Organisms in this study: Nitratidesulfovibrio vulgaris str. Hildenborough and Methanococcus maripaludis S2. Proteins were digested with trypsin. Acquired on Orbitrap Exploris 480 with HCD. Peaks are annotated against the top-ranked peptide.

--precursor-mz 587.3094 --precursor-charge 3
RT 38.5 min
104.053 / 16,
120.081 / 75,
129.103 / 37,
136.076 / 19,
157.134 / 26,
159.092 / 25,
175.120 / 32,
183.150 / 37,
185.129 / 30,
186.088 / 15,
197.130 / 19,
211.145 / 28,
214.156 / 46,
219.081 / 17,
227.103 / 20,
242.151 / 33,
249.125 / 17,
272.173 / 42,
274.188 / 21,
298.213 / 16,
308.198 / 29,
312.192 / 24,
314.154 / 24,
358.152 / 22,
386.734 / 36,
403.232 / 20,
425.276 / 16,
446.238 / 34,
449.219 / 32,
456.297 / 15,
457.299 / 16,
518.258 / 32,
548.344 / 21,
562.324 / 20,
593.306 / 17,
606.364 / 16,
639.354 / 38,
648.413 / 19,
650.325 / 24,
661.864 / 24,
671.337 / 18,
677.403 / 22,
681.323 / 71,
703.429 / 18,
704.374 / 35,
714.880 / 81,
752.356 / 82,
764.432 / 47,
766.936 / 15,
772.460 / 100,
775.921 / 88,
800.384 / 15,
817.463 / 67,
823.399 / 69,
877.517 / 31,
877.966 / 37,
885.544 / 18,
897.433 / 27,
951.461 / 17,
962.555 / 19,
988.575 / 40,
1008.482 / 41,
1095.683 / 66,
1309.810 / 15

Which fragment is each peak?
175.120 -> y1 +R | 274.188 -> y2 +V | 403.232 -> y3 +E | 518.258 -> y4 +D | 681.323 -> y5 +Y | 752.356 -> y6 +A | 823.399 -> y7 +A | 951.461 -> y8 +Q | 1008.482 -> y9 +G | 714.880 -> y13²⁺ | 219.081 -> b2 +MS | 639.354 -> b6 | 314.154 -> b3-H2O | 308.198 -> int(IPP) | 606.364 -> int(PPLLGQ) | 104.053 -> imm. M | 136.076 -> imm. Y

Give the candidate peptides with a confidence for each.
{"MSIPPLLGQAAYDEVR": "99%"}
Likely also present: QLPITLPILPIASEKK, 3+, precursor 587.71. Ions: 242.151 -> b2 | 562.324 -> y5 | 772.460 -> y7 | 885.544 -> y8 | 1095.683 -> y10 | 1309.810 -> y12